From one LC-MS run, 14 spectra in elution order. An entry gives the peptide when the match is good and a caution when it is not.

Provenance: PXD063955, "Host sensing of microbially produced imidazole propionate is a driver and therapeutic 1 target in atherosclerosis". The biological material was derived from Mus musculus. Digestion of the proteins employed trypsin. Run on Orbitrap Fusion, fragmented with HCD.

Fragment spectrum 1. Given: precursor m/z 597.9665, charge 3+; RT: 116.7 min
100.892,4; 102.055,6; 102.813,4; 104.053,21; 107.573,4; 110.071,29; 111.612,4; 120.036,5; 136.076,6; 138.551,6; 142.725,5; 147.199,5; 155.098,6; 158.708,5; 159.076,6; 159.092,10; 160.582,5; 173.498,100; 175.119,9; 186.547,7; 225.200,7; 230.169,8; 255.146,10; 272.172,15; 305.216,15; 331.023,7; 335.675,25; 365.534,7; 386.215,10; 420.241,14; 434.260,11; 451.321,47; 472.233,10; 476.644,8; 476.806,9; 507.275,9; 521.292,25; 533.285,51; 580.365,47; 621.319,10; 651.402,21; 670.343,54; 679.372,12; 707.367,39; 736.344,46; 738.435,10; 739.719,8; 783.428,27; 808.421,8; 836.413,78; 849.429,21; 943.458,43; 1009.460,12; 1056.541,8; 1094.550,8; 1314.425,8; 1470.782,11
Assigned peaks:
y1 +R 175.119
y2 +P 272.172
y3 +N 386.215
y4 +F 533.285
y5 +H 670.343
y5++ 335.675
y6 +L 783.428
y7 +C(cam) 943.458
y7++ 472.233
y8 +L 1056.541
b1 +(tmtpro)-D 420.241
b2 +S 507.275
b3 +N 621.319
b4 +N(deam) 736.344
b5 +L 849.429
b6 +C(cam) 1009.460
y2-NH3 255.146
imm H 110.071
cleaved tag 305.216
Call: (tmtpro)-DSNN(deam)LC(cam)LHFNPR, probability 95%

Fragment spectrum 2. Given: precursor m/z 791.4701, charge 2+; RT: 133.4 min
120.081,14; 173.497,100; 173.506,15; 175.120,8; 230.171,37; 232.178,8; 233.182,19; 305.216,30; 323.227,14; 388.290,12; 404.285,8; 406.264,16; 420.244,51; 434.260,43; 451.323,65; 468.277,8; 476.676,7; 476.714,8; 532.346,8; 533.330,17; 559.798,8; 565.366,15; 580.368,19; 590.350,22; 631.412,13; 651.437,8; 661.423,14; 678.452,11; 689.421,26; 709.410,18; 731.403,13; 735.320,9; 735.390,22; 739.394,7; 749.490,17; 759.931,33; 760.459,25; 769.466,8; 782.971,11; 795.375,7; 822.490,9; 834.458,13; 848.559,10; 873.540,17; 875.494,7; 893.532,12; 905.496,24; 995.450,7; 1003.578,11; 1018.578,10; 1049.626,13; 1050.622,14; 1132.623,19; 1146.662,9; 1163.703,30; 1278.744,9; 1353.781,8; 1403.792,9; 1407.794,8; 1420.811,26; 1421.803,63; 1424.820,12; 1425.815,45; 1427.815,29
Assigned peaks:
y1 +K(tmtpro) 451.323
y2 +E 580.368
y3 +Q(deam) 709.410
y4 +L 822.490
y5 +A 893.532
y7 +GV 1049.626
b1 +(tmtpro)-E 434.260
b2 +V 533.330
b3 +G 590.350
b4 +V 689.421
b5 +A 760.459
b6 +L 873.540
a1 406.264
a4 661.423
cleaved tag 305.216
y7 iso1 1050.622
Call: (tmtpro)-EVGVALQ(deam)EK(tmtpro), probability 99%

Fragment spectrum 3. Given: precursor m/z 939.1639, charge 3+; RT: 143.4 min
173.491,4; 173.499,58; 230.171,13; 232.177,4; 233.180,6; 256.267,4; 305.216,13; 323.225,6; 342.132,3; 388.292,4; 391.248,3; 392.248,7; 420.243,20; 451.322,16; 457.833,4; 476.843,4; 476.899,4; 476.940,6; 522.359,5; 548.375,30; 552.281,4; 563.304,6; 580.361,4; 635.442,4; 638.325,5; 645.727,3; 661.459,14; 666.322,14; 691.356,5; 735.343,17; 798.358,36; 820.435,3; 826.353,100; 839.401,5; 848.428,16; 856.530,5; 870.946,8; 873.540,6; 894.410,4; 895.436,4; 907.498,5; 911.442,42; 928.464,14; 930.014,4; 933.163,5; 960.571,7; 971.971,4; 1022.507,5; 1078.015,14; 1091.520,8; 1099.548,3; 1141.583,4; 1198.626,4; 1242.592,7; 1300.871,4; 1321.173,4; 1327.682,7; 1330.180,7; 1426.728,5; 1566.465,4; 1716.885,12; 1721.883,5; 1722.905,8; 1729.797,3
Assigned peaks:
y1 +K(tmtpro) 451.322
y2 +P 548.375
y3 +L 661.459
y5 +PD 873.540
y6 +S 960.571
y15++ 1198.626
b1 +(tmtpro)-N(deam) 420.243
b9++ 870.946
b10++ +D 928.464
b13++ +SPD 1078.015
a1 392.248
parent-H2O+++ 933.163
cleaved tag 305.216
Call: (tmtpro)-N(deam)EC(cam)FLSHK(tmtpro)DDSPDLPK(tmtpro), probability 90%

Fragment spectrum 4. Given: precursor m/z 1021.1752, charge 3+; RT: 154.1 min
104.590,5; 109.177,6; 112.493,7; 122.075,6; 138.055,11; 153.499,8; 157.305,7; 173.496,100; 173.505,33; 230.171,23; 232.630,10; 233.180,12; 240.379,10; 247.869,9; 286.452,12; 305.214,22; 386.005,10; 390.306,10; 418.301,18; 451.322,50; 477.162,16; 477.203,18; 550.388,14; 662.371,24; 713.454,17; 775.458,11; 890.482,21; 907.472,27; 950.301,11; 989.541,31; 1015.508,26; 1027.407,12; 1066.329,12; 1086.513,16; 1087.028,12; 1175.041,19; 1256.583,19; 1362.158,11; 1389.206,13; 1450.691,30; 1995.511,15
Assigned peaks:
y1 +K(tmtpro) 451.322
y2 +V 550.388
y3 +Y 713.454
y12++ 907.472
y15++ +NED 1086.513
b1 +(tmtpro)-I 418.301
b3 +ED 662.371
b4 +I 775.458
b5 +D 890.482
b17++ 1175.041
b18++ +Y 1256.583
a1 390.306
parent-NH3+++ 1015.508
cleaved tag 305.214
Call: (tmtpro)-IEDIDNEDREN(deam)PQLC(cam)SDYVK(tmtpro), probability 25%; else (tmtpro)-IEDIDNEDRENPQ(deam)LC(cam)SDYVK(tmtpro), probability 25%; else (tmtpro)-IEDIDNEDRENPQLC(cam)SDYVK(tmtpro) selected as M+1, probability 20%; else (tmtpro)-IEDIDN(deam)EDRENPQLC(cam)SDYVK(tmtpro), probability 15%; else something else, probability 15%

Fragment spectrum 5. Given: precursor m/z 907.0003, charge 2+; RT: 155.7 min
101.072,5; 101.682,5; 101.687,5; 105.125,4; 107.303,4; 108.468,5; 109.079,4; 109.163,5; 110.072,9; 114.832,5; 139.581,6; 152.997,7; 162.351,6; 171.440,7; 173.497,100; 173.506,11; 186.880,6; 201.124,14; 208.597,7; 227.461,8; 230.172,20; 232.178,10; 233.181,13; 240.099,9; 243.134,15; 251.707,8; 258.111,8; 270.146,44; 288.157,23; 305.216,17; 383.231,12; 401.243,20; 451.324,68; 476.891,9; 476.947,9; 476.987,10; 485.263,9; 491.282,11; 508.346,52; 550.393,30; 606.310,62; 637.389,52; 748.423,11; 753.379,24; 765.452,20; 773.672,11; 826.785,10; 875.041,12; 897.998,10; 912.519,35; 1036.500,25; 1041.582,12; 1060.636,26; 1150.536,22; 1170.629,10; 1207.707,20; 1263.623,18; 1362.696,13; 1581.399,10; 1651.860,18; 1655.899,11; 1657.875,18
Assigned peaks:
y1 +K(tmtpro) 451.324
y2 +V 550.393
y7 1060.636
y8 +F 1207.707
b2 +(tmtpro)-GE 491.282
b3 +D 606.310
b4 +F 753.379
b7 +PAN(deam) 1036.500
b8 +N 1150.536
b9 +I 1263.623
b10 +V 1362.696
parent-H2O++ 897.998
cleaved tag 305.216
Call: (tmtpro)-GEDFPAN(deam)NIVK(tmtpro), probability 95%

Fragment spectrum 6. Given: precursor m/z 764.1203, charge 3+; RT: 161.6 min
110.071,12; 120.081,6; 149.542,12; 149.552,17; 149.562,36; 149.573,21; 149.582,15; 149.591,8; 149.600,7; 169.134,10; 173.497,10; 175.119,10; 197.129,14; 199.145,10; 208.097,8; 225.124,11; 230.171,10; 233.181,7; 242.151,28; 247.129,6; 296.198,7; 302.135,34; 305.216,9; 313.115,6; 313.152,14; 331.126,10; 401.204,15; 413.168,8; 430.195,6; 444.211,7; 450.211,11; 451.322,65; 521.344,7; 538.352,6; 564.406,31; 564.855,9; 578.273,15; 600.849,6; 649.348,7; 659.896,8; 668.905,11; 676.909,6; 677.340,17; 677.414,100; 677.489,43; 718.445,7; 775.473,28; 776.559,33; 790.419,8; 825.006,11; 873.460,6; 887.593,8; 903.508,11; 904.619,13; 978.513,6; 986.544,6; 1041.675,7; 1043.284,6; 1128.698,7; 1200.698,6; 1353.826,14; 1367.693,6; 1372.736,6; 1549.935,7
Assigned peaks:
y1 +K(tmtpro) 451.322
y2 +I 564.406
y3 +L 677.489
y4 +V 776.559
y5 +Q 904.619
y6 +H 1041.675
y6++ 521.344
y7 +S 1128.698
y7++ 564.855
y9 +PQ 1353.826
y9++ 677.414
y11 +PV 1549.935
y11++ 775.473
y12++ +V 825.006
b2 +LQ 242.151
b4 +SD 444.211
y5-NH3 887.593
y9-NH3++ 668.905
y10-NH3++ 718.445
b2-NH3 225.124
internal-VP-CO 169.134
internal-VP 197.129
internal-VV 199.145
internal-VVP 296.198
internal-SDV 302.135
internal-QSD-H2O 313.115
internal-PQS 313.152
internal-QSD 331.126
internal-SDVV 401.204
internal-QSDV 430.195
internal-PQSH 450.211
internal-PQSHQ 578.273
internal-PQSHQV 677.340
imm H 110.071
cleaved tag 305.216
Call: LQSDVVVPVPQSHQVLIK(tmtpro), probability 99%

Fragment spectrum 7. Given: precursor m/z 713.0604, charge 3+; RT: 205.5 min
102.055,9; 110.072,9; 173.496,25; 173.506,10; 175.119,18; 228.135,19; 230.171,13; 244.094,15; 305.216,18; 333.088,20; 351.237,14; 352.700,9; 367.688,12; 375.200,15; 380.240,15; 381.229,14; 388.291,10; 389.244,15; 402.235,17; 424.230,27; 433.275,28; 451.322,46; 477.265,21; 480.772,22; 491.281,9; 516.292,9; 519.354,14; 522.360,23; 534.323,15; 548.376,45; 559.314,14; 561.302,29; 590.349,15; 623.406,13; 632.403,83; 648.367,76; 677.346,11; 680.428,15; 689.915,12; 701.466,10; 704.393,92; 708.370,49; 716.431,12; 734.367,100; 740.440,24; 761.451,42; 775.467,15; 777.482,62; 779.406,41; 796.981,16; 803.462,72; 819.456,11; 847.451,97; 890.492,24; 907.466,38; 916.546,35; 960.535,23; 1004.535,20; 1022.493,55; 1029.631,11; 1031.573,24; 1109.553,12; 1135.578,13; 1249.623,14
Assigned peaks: -
Call: not identified

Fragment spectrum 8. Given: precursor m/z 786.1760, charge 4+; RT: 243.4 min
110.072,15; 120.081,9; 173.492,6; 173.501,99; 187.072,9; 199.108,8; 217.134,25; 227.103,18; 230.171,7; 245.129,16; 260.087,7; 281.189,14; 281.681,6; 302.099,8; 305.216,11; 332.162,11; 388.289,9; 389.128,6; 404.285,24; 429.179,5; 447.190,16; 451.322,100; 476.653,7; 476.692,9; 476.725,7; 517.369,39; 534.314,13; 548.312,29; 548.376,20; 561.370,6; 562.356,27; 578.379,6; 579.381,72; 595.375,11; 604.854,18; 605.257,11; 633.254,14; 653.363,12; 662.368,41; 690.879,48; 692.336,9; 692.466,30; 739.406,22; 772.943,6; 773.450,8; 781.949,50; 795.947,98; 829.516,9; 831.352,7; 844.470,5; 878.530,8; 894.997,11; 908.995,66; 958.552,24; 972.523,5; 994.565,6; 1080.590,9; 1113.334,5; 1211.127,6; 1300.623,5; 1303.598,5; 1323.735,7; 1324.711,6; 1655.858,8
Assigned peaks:
y1 +K(tmtpro) 451.322
y2 +Q 579.381
y3 +I 692.466
y5 +GE 878.530
y7 +SN(deam) 1080.590
y9 +PF 1324.711
b1 +(tmtpro)-V 404.285
b2 +I 517.369
b5 +PSQ 829.516
b6 +E 958.552
b7++ +H 548.312
b8++ +L 604.854
b9 +D 1323.735
b9++ 662.368
b10++ +G 690.879
b11++ +P 739.406
b12++ +L 795.947
b13++ +P 844.470
b14++ +E 908.995
y2-H2O 561.370
y2-NH3 562.356
y2-NH3++ 281.681
b9-H2O++ 653.363
internal-GE 187.072
internal-PE-CO 199.108
internal-PF-CO 217.134
internal-PE 227.103
internal-PF 245.129
internal-SN(deam)G 260.087
internal-N(deam)GE 302.099
internal-PFS 332.162
internal-PFSN(deam) 447.190
internal-PFSN(deam)GE 633.254
internal-PSQEHL 692.336
imm H 110.072
imm F 120.081
cleaved tag 305.216
Call: (tmtpro)-VIPSQEHLDGPLPEPFSN(deam)GEIQK(tmtpro) selected as M+1, probability 90%

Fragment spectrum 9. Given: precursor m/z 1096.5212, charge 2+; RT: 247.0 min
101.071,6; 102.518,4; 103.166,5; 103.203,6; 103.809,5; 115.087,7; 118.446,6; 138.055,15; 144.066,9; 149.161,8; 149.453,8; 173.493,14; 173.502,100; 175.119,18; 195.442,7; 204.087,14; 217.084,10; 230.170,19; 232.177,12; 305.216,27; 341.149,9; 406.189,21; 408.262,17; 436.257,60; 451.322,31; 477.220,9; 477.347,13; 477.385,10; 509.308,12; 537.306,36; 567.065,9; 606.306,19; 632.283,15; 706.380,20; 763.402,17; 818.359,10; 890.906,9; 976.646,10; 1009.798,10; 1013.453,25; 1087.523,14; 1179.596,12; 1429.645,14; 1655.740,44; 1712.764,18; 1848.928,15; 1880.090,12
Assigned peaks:
y1 +R 175.119
y3 +AC(cam) 406.189
y5 +PE 632.283
y8 +FFS 1013.453
y12 1429.645
y14 +PE 1655.740
b1 +(tmtpro)-M 436.257
b2 +T 537.306
b4 +PE 763.402
b8 1179.596
a1 408.262
a2 509.308
parent-H2O++ 1087.523
cleaved tag 305.216
Call: (tmtpro)-MTPESSLEFFSPEAC(cam)R, probability 90%

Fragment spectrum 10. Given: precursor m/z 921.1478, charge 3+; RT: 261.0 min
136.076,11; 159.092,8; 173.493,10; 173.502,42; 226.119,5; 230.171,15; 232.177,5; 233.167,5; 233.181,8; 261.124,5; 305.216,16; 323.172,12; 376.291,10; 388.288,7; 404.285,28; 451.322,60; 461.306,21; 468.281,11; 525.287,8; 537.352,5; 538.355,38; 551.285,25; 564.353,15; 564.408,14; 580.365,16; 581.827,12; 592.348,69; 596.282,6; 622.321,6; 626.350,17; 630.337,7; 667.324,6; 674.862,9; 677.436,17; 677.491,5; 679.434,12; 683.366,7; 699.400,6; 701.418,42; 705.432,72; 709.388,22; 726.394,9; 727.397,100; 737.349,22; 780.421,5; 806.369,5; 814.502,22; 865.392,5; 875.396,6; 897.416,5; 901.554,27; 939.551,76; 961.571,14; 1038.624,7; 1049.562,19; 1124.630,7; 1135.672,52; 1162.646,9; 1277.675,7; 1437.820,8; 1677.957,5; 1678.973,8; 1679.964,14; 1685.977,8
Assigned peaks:
y1 +K(tmtpro) 451.322
y2 +L 564.408
y3 +I 677.491
b2 +(tmtpro)-C(cam)M 596.282
b3 +A 667.324
b5 +TE 897.416
cleaved tag 305.216
Call: (tmtpro)-C(cam)MATESVDGELLGC(cam)NAAILK(tmtpro) selected as M+1, probability 60%; else something else, probability 40%

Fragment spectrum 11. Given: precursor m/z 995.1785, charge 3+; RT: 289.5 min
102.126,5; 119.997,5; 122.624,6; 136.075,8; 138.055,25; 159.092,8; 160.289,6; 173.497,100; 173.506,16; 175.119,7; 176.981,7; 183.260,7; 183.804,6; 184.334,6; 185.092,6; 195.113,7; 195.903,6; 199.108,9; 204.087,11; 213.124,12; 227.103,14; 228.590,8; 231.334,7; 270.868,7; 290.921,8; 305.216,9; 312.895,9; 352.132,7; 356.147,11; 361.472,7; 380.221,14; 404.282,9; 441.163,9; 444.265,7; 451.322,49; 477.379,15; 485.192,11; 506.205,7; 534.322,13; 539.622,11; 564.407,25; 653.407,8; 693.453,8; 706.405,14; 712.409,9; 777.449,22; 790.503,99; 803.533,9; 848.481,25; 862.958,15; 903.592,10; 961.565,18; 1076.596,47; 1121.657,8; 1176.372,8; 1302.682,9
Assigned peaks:
y1 +K(tmtpro) 451.322
y2 +L 564.407
y3 +E 693.453
y4 +P 790.503
y5 +L 903.592
y7 +AM(ox) 1121.657
b3 +(tmtpro)-SAA 534.322
b5 +AT 706.405
b6 +A 777.449
b7 +A 848.481
b8 +L 961.565
b9 +D 1076.596
b11 +PE 1302.682
internal-PE-CO 199.108
internal-PE 227.103
internal-PEE 356.147
internal-PEEE 485.192
imm W 159.092
cleaved tag 305.216
Call: (tmtpro)-SAAATAALDPEEEWDAM(ox)LPELK(tmtpro) selected as M+1, probability 99%

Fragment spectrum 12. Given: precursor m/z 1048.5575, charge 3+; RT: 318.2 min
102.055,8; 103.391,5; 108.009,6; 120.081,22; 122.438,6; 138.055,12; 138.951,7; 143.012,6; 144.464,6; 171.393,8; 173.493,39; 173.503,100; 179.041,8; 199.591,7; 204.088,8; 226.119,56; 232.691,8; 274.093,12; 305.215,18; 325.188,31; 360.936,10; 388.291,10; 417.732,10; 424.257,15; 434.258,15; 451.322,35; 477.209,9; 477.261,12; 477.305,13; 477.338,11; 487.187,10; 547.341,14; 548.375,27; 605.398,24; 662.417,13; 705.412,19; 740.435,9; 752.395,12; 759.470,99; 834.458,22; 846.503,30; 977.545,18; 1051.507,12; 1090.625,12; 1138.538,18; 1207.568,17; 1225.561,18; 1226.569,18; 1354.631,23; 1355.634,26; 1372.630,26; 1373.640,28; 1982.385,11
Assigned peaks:
y1 +K(tmtpro) 451.322
y2 +P 548.375
y3 +G 605.398
y4 +G 662.417
y5 +P 759.470
y6 +S 846.503
y7 +M 977.545
y8 +L 1090.625
b1 +(tmtpro)-E 434.258
b2 +I 547.341
b4 +SA 705.412
b5 +E 834.458
b7 +C(cam)G 1051.507
b8 +S 1138.538
b9 +S 1225.561
b10 +F 1372.630
b9-H2O 1207.568
b10-H2O 1354.631
internal-PQ 226.119
internal-PQV 325.188
internal-PQVV 424.257
imm E 102.055
imm F 120.081
cleaved tag 305.215
b9 iso1 1226.569
b10-H2O iso1 1355.634
b10 iso1 1373.640
Call: (tmtpro)-EISAEC(cam)GSSFPQVVGSLLMSPGGPK(tmtpro) selected as M+1, probability 98%

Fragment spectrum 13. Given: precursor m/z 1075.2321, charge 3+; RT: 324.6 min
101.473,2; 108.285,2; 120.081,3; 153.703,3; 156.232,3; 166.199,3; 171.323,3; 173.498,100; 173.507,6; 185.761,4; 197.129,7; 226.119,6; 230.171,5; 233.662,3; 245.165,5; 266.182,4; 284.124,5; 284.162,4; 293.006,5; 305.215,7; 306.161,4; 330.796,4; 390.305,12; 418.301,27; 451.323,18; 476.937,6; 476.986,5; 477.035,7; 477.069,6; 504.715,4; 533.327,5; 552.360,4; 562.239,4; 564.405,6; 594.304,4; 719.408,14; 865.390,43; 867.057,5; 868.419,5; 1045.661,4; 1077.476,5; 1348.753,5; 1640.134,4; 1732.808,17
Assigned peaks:
y1 +K(tmtpro) 451.323
y2 +L 564.405
y9 1348.753
b2 +(tmtpro)-EV 533.327
b3 +W 719.408
imm F 120.081
cleaved tag 305.215
Call: (tmtpro)-EVWPEGN(deam)AFGSPVISPGEEMQLLK(tmtpro), probability 30%; else (tmtpro)-EVWPEGNAFGSPVISPGEEMQLLK(tmtpro) selected as M+1, probability 25%; else something else, probability 45%

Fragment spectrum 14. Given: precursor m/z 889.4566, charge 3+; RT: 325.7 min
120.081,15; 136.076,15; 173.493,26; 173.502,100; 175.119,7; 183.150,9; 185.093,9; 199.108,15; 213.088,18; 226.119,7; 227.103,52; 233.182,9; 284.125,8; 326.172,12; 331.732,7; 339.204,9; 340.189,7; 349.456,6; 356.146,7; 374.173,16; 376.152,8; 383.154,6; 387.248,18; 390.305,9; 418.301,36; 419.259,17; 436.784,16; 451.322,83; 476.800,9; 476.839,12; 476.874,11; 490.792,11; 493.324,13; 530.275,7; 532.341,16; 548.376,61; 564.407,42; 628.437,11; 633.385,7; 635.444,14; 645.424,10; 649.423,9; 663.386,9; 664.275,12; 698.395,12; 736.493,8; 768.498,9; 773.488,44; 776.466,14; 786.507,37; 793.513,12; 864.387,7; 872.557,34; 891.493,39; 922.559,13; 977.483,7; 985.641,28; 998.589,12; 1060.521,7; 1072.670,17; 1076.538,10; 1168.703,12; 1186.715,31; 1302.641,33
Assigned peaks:
y1 +R 175.119
y5 664.275
y7 +TV 864.387
y8 +L 977.483
y9 +V 1076.538
y11 +PE 1302.641
b1 +(tmtpro)-L 418.301
b3 +PI 628.437
b5 +GT 786.507
b7 +PD 998.589
b5-H2O 768.498
a1 390.305
imm Y 136.076
Call: (tmtpro)-LPIGTPDYMAPEVLTVMNEDR selected as M+1, probability 99%